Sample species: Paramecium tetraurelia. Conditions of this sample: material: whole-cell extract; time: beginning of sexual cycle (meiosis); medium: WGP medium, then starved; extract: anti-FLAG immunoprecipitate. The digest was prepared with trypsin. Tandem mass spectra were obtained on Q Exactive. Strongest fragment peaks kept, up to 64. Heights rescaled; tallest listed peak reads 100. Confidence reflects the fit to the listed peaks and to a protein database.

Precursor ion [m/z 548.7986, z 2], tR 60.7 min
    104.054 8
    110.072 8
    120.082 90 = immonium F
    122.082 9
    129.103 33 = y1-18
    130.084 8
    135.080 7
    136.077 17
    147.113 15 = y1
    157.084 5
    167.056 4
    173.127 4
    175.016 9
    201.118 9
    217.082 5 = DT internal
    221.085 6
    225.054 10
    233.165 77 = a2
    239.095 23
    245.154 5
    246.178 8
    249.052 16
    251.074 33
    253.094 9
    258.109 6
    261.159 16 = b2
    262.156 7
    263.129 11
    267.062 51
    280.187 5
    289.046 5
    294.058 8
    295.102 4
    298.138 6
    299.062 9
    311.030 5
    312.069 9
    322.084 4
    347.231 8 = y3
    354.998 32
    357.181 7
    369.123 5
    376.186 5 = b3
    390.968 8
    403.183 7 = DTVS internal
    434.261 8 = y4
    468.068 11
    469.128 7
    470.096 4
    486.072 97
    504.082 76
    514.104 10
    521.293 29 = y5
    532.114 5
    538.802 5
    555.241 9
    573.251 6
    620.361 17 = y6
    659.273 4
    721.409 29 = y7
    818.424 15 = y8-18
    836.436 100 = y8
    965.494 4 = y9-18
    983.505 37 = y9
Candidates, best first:
  LFDTVSSTVK | high, 99%
Mods: none; Elemental formula: C49H81N11O17; Explained intensity: 45%; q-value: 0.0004